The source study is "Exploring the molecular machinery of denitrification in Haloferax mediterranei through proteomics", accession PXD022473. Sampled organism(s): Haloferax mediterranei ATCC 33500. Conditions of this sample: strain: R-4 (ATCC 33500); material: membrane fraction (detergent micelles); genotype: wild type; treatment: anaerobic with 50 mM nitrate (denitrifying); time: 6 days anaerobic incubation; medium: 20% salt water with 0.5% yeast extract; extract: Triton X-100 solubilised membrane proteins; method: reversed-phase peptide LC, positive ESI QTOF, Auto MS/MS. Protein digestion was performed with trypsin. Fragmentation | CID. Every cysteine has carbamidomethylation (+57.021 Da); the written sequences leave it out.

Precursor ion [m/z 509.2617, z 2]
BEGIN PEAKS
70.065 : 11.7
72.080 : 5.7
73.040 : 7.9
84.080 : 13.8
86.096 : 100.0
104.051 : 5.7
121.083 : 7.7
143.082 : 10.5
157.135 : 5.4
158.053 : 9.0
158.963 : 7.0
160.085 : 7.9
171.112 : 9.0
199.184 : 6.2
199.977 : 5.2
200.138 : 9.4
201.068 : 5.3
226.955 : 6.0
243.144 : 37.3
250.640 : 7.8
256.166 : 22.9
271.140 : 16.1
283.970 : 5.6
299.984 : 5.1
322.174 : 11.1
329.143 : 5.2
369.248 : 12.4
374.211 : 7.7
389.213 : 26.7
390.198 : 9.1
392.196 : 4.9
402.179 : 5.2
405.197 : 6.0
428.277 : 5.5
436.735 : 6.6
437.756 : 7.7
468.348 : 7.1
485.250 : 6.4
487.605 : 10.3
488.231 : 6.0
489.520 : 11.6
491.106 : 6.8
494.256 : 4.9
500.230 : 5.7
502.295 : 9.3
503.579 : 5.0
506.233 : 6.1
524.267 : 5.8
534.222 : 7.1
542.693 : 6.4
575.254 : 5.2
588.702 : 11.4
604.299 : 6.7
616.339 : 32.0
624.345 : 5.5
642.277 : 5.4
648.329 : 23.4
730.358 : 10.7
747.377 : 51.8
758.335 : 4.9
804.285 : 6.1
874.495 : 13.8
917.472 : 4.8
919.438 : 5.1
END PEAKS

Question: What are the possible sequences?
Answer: (carb)-GGIMNIVDR (85%)

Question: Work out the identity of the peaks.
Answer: 72.080 = V immonium, 73.040 = a1, 86.096 = L/I immonium, 104.051 = M immonium, 158.053 = b2, 171.112 = int. GI, 243.144 = a3, 271.140 = b3, 389.213 = y3, 402.179 = b4, 502.295 = y4, 616.339 = y5, 730.358 = y6-NH3, 747.377 = y6, 917.472 = y8

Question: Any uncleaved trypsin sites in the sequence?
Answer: Missed cleavages: none.